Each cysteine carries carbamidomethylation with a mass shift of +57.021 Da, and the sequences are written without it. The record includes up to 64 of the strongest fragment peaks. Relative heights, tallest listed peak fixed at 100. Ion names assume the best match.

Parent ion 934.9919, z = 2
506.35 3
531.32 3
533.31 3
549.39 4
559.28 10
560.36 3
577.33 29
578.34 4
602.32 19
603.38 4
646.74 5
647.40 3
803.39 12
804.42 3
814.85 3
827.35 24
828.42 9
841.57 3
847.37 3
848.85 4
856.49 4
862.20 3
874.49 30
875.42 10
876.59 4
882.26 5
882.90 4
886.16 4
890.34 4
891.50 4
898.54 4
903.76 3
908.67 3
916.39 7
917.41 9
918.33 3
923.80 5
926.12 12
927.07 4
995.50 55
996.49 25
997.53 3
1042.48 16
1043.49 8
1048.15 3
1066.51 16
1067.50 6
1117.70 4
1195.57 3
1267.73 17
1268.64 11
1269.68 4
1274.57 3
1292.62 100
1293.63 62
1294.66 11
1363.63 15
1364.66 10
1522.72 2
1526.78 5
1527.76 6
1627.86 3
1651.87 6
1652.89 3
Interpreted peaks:
- y6, 602.32
- y8, 827.35
- y9, 898.54
- y10, 995.50
- y11, 1066.51
- y12, 1195.57
- y13, 1292.62
- y14, 1363.63
- y15, 1526.78
- y16, 1627.86
- b4, 506.35
- b5, 577.33
- b7, 803.39
- b8, 874.49
- b10, 1042.48
- b12, 1267.73
- b15, 1522.72
- b16, 1651.87
- y13-H2O, 1274.57
- b5-H2O, 559.28
- b8-H2O, 856.49
- a5, 549.39
- parent-H2O++, 926.12
- b5 13C, 578.34
- y6 13C, 603.38
- b7 13C, 804.42
- y8 13C, 828.42
- b8 13C, 875.42
- y10 13C, 996.49
- b10 13C, 1043.49
- y11 13C, 1067.50
- b12 13C, 1268.64
- y13 13C, 1293.63
- b16 13C, 1652.89
First choice: KLTYAPEAPAPQPSAEAK
Confidence: 99%
PTMs: none
Monoisotopic mass: 1867.9680 Da
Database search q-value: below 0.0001
Neutral mass: 1867.969 Da

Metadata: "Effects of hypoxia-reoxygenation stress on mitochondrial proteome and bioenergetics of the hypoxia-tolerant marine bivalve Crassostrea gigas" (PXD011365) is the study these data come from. Sample species: Magallana gigas. Proteins were cut into peptides with trypsin. Expect fragment mass errors of up to 0.5 m/z.